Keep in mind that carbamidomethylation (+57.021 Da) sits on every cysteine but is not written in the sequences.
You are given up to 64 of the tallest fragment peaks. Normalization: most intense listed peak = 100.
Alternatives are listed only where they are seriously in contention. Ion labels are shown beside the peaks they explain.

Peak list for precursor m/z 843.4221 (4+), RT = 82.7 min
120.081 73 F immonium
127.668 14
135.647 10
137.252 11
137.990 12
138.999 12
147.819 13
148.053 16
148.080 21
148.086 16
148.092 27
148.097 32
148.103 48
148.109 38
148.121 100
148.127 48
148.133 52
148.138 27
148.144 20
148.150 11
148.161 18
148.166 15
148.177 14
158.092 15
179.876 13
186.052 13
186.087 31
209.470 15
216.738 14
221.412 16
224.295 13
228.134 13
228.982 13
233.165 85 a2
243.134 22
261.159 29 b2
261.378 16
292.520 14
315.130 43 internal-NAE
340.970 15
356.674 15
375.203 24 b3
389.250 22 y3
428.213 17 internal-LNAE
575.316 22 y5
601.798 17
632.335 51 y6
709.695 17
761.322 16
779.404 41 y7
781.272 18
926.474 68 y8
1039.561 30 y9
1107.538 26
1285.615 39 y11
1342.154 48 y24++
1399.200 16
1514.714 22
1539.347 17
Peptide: FLNAEIIEDILDRTAAQDGDMIFFGADNKK
Confidence: 0.90
Also possible: none close
Theoretical neutral mass: 3369.6551 Da
Error: +1.2 ppm
Share of listed intensity explained: 38%
Bond coverage: 10 of 29
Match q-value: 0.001
Protein match: Aspartate--tRNA ligase (aspS, P21889)
Organism: Escherichia coli
Precursor neutral mass: 3369.659 Da
Residues whose order the peaks leave open: F1-L2, A4-I6, I7-G19, D20-M21, A26-D27, N28-K30

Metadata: Source organism: Escherichia coli. Escherichia coli K12 cells were grown with the photo-reactive amino acid photo-leucine and UV crosslinked in vivo; the membrane fraction was digested and crosslinked peptides enriched by strong cation exchange and size-exclusion chromatography. The crosslinks serve as distance restraints for AlphaLink, a modified AlphaFold2 that integrates experimental contacts into structure prediction. Conditions of this sample: run type: fraction series; strain: K12; material: cells; treatment: photo-leucine labelling and in-cell UV crosslinking; dose: 0.75 mM photo-leucine; time: 22 h growth; medium: M9 minimal medium with 0.2% glucose; extract: membrane fraction, crosslinked peptides enriched by SCX and SEC; fraction: SCX18_SEC6. The proteins had been digested by trypsin. The experiment used Orbitrap Fusion Lumos as its mass spectrometer.